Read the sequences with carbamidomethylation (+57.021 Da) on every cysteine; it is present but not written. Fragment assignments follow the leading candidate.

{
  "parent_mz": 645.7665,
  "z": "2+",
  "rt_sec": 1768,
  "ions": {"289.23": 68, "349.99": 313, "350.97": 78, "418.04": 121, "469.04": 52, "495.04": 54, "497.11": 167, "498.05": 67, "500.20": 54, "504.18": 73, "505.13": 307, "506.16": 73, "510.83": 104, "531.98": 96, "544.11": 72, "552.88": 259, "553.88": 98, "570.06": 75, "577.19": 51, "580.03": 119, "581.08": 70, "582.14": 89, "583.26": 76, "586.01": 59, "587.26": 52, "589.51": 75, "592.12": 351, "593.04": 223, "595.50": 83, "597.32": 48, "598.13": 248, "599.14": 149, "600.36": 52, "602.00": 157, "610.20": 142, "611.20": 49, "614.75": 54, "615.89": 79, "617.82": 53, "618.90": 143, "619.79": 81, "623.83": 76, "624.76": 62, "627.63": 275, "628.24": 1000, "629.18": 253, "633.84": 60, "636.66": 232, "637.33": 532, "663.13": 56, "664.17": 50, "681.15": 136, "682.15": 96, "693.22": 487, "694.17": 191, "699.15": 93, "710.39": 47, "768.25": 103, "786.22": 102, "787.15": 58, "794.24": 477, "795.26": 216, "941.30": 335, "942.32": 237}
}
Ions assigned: y3+ +ENR (418.04); y4+ +S (505.13); y5+ +S (592.12); y6+ +T (693.22); y7+ +T (794.24); y8+ +F (941.30); y9++ +M(+31.99) (552.88); b3+ +DAM(+31.99) (349.99); b4+ +F (497.11); b5+ +T (598.13); b6+ +T (699.15); b7+ +S (786.22); b5-H2O+ (580.03); b6-H2O+ (681.15); b7-H2O+ (768.25); a4+ (469.04); parent-H2O++ (636.66); b3+ M+1 (350.97); b4+ M+1 (498.05); y4+ M+1 (506.16); y6+ M+1 (694.17); b7+ M+1 (787.15); y7+ M+1 (795.26); y8+ M+1 (942.32)
Ranked matches:
- DAM(+31.99)FTTSSENR	good, 90%
Modifications: dioxidation on M3
Elemental formula: C50H79N15O23S
Monoisotopic mass: 1289.5194 Da
Precursor mass error: -0.7 ppm
Explained intensity: 49%
Bond coverage: 7 of 10
Protein match: Threonine--tRNA ligase (thrS, Q8XE27)
Taxon: Escherichia coli

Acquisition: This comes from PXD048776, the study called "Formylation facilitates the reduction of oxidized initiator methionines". Species of origin: Escherichia coli. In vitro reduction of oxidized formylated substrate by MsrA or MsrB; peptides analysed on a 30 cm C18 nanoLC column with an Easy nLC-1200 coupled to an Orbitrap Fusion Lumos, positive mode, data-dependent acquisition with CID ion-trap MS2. The digesting enzyme was trypsin. MS2 fragmentation method: CID. MS2 resolution: low (0.5 m/z tolerance).